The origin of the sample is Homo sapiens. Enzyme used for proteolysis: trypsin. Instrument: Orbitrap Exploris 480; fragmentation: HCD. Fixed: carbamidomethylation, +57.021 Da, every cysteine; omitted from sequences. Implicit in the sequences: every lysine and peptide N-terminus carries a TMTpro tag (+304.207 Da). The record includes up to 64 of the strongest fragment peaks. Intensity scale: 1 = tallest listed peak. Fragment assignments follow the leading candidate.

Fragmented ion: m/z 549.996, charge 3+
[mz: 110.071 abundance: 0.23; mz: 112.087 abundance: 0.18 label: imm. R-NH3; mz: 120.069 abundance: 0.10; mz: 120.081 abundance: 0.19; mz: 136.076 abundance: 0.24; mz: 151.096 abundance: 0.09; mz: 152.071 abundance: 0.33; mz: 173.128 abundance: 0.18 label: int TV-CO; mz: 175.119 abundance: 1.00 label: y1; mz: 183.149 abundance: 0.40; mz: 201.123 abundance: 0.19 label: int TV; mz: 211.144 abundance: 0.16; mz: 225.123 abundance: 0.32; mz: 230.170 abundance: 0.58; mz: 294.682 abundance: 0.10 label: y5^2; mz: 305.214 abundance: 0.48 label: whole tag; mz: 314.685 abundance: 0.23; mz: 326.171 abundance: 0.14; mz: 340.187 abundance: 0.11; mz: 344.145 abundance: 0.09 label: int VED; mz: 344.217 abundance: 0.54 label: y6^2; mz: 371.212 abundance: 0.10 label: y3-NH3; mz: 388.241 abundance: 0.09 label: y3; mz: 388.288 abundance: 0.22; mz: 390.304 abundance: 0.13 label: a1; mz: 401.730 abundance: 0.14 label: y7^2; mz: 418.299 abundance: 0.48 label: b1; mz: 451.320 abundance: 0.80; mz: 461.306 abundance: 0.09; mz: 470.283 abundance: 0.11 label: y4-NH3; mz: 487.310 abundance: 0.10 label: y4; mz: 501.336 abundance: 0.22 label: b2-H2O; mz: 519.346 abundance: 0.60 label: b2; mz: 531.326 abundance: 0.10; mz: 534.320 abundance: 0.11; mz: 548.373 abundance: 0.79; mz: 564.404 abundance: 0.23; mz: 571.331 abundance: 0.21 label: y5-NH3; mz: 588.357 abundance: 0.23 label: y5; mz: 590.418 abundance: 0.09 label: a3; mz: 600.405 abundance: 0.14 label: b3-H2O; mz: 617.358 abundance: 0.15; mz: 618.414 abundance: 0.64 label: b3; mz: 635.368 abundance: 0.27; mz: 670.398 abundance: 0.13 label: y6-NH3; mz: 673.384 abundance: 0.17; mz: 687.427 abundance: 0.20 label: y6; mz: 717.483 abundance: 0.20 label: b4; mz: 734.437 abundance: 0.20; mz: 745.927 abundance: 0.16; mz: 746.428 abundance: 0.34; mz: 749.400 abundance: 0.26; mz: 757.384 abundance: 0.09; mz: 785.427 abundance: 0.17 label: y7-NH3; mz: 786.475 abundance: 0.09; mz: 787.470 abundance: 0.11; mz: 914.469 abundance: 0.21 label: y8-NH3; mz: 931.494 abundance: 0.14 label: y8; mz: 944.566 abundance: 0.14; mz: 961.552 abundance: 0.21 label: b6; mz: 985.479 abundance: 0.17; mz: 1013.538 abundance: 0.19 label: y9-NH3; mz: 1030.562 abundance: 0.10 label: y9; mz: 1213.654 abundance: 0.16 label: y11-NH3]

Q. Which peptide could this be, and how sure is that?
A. LTVVEDVTVGRR
ID confidence: very high